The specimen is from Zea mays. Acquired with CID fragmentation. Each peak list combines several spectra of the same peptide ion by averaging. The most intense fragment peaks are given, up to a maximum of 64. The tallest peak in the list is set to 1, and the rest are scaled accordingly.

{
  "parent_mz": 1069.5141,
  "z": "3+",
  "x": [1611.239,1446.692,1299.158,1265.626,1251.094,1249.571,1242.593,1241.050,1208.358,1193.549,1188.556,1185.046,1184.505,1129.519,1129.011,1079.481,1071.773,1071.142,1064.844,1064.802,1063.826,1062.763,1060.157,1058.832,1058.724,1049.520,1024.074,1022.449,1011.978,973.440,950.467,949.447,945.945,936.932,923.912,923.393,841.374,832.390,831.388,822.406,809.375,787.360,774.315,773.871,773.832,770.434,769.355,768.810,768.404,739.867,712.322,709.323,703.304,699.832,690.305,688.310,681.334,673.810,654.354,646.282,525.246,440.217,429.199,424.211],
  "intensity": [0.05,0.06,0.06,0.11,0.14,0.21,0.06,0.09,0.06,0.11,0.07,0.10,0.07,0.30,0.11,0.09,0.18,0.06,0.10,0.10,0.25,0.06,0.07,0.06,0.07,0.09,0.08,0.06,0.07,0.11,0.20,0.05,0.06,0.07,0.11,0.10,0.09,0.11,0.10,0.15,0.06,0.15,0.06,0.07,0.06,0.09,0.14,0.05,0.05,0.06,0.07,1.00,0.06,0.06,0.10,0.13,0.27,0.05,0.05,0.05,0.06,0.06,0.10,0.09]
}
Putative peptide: TVNNQMVN(+0.98)ATLMNIADNPTNVQLPGMYNK
Assignment confidence: toss-up, 60%
Alternative assignments: TVNNQMVNATLMN(+0.98)IADNPTNVQLPGMYNK (long shot, 20%); TVNNQMVNATLMNIADN(+0.98)PTNVQLPGMYNK (long shot, 10%)
Species: Zea mays
Fragment ions for the first candidate: {"y6": 709.323, "y12^2": 681.334, "parent-NH3^3": 1063.826, "y8": 950.467, "b7": 787.360, "y7": 822.406, "b7-H2O": 769.355, "y23-H2O^2": 1251.094, "b6": 688.310, "b9": 973.440, "y15^2": 831.388, "b4": 429.199, "y9": 1049.520, "y3": 424.211, "y26^2": 1446.692}